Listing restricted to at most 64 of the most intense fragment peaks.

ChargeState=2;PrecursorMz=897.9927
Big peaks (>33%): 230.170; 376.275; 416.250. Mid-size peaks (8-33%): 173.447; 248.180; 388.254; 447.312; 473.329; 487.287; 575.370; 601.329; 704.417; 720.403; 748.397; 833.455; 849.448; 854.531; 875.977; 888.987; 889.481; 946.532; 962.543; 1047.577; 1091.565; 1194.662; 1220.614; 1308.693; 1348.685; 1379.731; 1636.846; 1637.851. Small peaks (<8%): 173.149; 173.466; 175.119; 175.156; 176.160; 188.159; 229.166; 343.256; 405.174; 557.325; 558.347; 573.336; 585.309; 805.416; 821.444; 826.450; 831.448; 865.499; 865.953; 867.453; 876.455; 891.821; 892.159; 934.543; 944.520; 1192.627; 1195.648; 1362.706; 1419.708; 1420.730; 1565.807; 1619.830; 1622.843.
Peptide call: (+229.16)-WANFTLEEQAK(+229.16) (99%)
Formula: C77[13C]8H129N17[15N]2O23; Theoretical neutral mass: 1793.9718 Da; Precursor error: -0.5 ppm; Share of listed intensity explained: 72%; Bond coverage: 10 of 10; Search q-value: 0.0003; Protein match: Trifunctional UDP-glucose 4,6-dehydratase/UDP-4-keto-6-deoxy-D-glucose 3,5-epimerase/UDP-4-keto-L-rhamnose-reductase RHM1 (RHM1, Q9SYM5); Protein positions: 618-628; Taxon: Arabidopsis thaliana
Peak annotations: cleaved tag = 230.170; b_1 = 416.250; y_1 = 376.275; precursor-NH3²⁺ = 889.481; b_3 = 601.329; b_2 = 487.287; y_5 = 833.455; b_4 = 748.397; y_4 = 704.417; y_7 = 1047.577; b_5 = 849.448; y_2 = 447.312; b_7 = 1091.565; y_10 = 1379.731; precursor-H2O²⁺ = 888.987; y_3 = 575.370; b_8 = 1220.614; y_9 = 1308.693; y_6 = 946.532; y_8 = 1194.662; b_9 = 1348.685; a_1 = 388.254; b_6 = 962.543; a_4 = 720.403; b_10 = 1419.708; a_3 = 573.336; y_3-NH3 = 558.347; b_5-H2O = 831.448; b_6-H2O = 944.520; y_10-NH3 = 1362.706; a_5 = 821.444

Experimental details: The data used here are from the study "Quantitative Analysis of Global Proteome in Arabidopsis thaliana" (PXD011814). organism=Arabidopsis thaliana. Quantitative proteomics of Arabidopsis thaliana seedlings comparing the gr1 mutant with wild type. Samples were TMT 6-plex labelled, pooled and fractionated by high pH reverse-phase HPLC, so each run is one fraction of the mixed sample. Sample details: material: seedling. The sample was digested using trypsin. Spectra were recorded on Q Exactive using HCD fragmentation.